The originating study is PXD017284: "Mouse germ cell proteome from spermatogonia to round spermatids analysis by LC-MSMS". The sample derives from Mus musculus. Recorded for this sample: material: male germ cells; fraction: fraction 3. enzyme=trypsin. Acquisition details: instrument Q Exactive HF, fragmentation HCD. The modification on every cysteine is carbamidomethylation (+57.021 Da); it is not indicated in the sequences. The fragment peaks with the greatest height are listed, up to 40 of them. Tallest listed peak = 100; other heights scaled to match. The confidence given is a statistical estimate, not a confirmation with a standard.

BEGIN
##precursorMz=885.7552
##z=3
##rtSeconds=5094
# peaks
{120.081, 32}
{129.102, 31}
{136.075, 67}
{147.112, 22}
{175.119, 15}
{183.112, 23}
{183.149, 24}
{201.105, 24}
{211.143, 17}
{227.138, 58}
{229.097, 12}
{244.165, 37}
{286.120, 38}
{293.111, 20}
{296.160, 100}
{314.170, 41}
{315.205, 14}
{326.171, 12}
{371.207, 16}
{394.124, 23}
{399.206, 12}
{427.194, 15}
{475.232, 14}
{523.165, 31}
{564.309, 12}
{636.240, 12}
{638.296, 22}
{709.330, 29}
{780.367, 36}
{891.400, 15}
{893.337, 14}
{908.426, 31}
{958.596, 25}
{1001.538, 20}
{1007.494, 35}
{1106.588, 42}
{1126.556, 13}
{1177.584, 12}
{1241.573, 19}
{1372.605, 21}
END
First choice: DDYELQEVIGSGATAVVQAAYCAPK
Probability correct: 99%
Mods: only the fixed ones | Error: -3.6 ppm | Explained intensity: 46% | Bonds covered: 11 of 24 | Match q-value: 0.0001 | Protein match: Serine/threonine-protein kinase OSR1 (Oxsr1, Q6P9R2) | Location: 15-39 | Species: Mus musculus | Observed mass: 2654.244 Da | Residues whose order the peaks leave open: D1-Y3, L5-V16
Fragment matches: 136.08 imm. Y, 227.14 y2-NH3, 244.17 y2, 780.37 y7, 1007.49 y9, 908.43 y8, 523.17 b4, 129.10 y1-H2O, 709.33 y6, 394.12 b3, 147.11 y1, 638.30 y5, 293.11 YE internal, 891.40 y8-NH3, 315.21 y3, 475.23 y4